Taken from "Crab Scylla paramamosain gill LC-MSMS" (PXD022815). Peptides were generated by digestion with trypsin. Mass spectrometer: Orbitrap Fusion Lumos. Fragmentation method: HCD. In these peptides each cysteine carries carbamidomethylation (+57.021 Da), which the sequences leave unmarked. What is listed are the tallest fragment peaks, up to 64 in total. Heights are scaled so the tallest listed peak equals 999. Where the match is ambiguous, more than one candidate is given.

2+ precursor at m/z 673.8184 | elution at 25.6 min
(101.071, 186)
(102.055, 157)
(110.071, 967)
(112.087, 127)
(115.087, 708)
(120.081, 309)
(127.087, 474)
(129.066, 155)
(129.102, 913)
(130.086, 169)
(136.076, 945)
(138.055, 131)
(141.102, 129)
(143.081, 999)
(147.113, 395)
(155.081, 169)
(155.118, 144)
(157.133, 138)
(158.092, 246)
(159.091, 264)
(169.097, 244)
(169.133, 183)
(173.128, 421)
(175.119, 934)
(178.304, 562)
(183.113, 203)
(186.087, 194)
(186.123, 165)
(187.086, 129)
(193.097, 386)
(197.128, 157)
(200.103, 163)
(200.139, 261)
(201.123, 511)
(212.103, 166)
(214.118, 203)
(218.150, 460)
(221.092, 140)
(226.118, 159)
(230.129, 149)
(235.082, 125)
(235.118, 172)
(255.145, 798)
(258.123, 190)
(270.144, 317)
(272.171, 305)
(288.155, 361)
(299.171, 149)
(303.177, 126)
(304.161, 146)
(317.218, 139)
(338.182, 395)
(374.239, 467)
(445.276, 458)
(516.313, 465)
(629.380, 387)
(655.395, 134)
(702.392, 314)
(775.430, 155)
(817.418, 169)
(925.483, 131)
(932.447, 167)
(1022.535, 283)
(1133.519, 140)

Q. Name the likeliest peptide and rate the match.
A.
* AAAGGSDDWAAGVAK, probability 0.99

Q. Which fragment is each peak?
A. a2 115.087, y1-H2O 129.102, y1-NH3 130.086, b2 143.081, y1 147.113, immonium W 159.091, int. AGG 186.087, a3 186.123, int. AAG 200.103, y2-H2O 200.139, y2-NH3 201.123, b3 214.118, y2 218.150, int. AAGV 299.171, y3 317.218, y4 374.239, y5 445.276, y6 516.313, y7 702.392, y8 817.418, y9 932.447, y12 1133.519

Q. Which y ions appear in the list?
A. y1, y2, y3, y4, y5, y6, y7, y8, y9 and y12.

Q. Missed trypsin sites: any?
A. There are none.

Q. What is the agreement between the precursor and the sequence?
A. The calculated value is m/z 673.8204, and the resulting error is -3.0 ppm.

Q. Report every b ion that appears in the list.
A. b2 and b3.